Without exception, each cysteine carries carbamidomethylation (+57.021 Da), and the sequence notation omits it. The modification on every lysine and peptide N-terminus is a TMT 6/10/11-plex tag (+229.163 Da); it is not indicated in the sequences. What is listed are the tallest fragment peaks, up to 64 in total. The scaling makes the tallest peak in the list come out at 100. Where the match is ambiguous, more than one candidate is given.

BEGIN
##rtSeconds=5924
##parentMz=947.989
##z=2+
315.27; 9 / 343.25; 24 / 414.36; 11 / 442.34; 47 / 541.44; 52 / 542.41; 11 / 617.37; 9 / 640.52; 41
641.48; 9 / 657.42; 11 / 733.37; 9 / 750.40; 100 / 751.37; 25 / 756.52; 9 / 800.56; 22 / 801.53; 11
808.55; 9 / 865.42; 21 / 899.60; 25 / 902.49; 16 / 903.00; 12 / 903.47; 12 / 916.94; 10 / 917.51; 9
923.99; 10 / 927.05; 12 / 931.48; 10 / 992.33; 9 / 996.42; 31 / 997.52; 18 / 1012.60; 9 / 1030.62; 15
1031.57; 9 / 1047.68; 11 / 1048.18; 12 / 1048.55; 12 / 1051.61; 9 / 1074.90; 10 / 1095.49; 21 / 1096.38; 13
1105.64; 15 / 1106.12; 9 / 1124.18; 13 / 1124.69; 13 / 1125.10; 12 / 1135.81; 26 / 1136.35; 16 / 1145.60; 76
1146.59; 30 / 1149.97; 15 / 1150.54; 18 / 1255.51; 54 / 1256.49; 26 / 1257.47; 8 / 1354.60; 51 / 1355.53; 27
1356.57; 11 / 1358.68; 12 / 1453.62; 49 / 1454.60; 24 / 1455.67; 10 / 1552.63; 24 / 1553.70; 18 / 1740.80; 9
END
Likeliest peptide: LVVVCVMN[Deamidated]NVTCTR
Confidence: 0.99
Could also be: none found
PTMs: deamidation on N8 | Formula: C76[13C]4H140N21[15N]O24S3 | Bond coverage: 9 of 13 | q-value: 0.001 | Measured neutral mass: 1893.963 Da | Stretches of unproven order: N9-V10, T11-R14
Matched peaks:
315.27	a1
343.25	b1
414.36	a2
442.34	b2
541.44	b3
542.41	b3 13C
640.52	b4
641.48	b4 13C
733.37	y6-NH3
750.40	y6
751.37	y6 13C
800.56	b5
801.53	b5 13C
865.42	y7
899.60	b6
996.42	y8
997.52	y8 13C
1012.60	b7-H2O
1030.62	b7
1031.57	b7 13C
1095.49	y9
1096.38	y9 13C
1145.60	b8
1146.59	b8 13C
1255.51	y10
1256.49	y10 13C
1354.60	y11
1355.53	y11 13C
1358.68	b10
1453.62	y12
1454.60	y12 13C
1552.63	y13
1553.70	y13 13C

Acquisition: Organisms in this study: Homo sapiens and Bos taurus. Experimental condition: material: eye lens; extract: tryptic peptides, high-pH reversed-phase fraction; fraction: 4. Proteolysis: trypsin. Instrument: Orbitrap Fusion Lumos; fragmentation: CID. Fragment m/z values are accurate only to about 0.5.